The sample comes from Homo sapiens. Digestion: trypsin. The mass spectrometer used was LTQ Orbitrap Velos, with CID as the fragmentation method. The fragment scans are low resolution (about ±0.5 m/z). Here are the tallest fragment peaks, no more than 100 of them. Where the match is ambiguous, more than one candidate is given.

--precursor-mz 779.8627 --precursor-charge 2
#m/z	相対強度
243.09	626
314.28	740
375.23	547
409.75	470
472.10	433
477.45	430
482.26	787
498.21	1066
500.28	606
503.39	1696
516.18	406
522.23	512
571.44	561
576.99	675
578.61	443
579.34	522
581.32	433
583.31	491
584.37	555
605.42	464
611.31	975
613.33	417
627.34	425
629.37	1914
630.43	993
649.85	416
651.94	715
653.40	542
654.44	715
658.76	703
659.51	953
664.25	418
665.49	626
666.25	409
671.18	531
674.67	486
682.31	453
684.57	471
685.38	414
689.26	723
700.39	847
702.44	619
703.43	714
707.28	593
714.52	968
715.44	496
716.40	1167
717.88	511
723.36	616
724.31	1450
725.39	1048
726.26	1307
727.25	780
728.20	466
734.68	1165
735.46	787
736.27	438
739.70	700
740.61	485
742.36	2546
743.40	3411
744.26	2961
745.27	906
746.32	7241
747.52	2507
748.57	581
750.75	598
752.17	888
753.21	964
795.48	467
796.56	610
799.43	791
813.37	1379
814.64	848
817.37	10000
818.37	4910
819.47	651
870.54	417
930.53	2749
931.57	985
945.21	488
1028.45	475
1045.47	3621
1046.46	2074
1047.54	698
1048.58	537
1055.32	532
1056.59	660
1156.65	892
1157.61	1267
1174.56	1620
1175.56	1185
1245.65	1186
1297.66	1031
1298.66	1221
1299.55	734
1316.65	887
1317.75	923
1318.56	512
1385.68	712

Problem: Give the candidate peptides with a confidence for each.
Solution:
1. LEAAEDIAY[+79.9663]QLSR: confident, 99%

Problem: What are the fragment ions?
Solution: 817.37 y6, 746.32 y5, 818.37 y6 iso1, 1045.47 y8, 930.53 y7, 742.36 b7, 1046.46 y8 iso1, 629.37 b6, 503.39 y4, 1174.56 y9, 724.31 b7-H2O, 813.37 b8, 1157.61 y9-NH3, 1298.66 y11-H2O, 1245.65 y10, 1175.56 y9 iso1, 1297.66 b11, 630.43 b6 iso1, 931.57 y7 iso1, 611.31 b6-H2O, 1317.75 y11 iso1, 1316.65 y11, 799.43 y6-H2O, 314.28 b3, 1056.59 b9, 243.09 b2, 723.36 y12++, 375.23 y3, 795.48 b8-H2O

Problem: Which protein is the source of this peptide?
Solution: Prohibitin 1 (PHB1, P35232), residues 241 to 253.

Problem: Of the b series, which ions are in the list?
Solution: b2, b3, b6, b7, b8, b9 and b11.

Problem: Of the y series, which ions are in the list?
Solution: y3, y4, y5, y6, y7, y8, y9, y10, y11 and y12.

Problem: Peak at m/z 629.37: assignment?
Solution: m/z 629.37 represents b6, namely the first 6 residues (LEAAED), charge 1+.